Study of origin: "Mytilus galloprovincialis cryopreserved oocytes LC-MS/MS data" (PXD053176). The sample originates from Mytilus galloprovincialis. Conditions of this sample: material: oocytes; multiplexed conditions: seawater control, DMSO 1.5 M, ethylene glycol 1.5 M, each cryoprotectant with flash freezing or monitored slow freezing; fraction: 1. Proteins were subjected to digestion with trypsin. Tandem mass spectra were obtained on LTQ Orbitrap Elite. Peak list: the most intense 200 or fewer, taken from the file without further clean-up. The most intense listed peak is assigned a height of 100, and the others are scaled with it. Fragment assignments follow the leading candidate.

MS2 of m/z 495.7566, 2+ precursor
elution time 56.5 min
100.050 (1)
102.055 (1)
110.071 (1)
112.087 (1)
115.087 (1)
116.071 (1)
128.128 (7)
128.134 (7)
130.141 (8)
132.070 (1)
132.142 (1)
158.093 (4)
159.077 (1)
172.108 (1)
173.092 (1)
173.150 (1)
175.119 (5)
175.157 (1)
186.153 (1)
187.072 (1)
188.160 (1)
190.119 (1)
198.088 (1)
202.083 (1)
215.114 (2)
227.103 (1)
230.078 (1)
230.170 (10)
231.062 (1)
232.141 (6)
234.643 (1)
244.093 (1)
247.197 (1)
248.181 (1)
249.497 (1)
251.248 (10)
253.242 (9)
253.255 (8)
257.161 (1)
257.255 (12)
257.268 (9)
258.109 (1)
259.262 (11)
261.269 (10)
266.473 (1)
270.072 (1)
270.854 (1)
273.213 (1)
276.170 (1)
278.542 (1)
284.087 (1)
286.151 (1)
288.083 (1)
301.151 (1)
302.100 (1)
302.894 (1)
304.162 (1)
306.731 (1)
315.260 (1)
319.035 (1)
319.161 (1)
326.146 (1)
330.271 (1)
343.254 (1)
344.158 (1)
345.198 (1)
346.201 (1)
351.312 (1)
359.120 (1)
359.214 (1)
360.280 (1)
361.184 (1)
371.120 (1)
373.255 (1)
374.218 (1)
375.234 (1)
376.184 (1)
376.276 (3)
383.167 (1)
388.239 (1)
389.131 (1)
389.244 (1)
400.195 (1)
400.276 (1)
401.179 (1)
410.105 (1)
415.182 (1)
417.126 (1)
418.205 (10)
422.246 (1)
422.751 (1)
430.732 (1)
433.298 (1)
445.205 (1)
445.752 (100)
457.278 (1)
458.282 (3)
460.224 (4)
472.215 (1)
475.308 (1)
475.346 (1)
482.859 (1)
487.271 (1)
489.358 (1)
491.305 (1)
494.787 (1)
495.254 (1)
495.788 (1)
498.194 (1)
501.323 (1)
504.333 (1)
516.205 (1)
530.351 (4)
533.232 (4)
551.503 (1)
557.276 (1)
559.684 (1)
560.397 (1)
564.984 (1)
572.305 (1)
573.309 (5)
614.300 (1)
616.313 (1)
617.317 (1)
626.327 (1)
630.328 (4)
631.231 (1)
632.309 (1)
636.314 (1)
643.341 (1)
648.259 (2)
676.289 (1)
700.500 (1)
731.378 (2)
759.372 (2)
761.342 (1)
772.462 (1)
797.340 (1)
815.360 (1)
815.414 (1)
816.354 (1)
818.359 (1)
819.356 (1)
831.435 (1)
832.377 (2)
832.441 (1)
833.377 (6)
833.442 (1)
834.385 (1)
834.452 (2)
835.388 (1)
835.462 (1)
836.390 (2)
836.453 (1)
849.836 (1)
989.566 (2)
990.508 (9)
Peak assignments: imm(E) = 102.055, imm(R-NH3) = 112.087, reporter ion = 128.128, reporter ion = 128.134, reporter ion = 130.141, y1-NH3 = 158.093, y1 = 175.119, y2-NH3 = 215.114, cleaved tag = 230.170, y2 = 232.141, a1 = 315.260, b1 = 343.254, y3-NH3 = 344.158, y3 = 361.184, y4-H2O = 400.195, y4-NH3 = 401.179, y4 = 418.205, b2 = 458.282, y5-NH3 = 516.205, y5 = 533.232, b3 = 573.309, b4 = 630.328, y6-NH3 = 631.231, y6 = 648.259, a5 = 731.378, b5 = 759.372, precursor = 990.508
Possible identities:
#1 [TMT6plex]-IDDGEGR (0.99)
Chemical formula: C37[13C]4H68N11[15N]O16
Theoretical neutral mass: 989.4981 Da
Precursor mass error: +0.6 ppm
Intensity explained: 29%
Cleavages seen: 6 of 6
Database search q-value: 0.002
Measured neutral mass: 989.499 Da
Order not shown by the fragments: none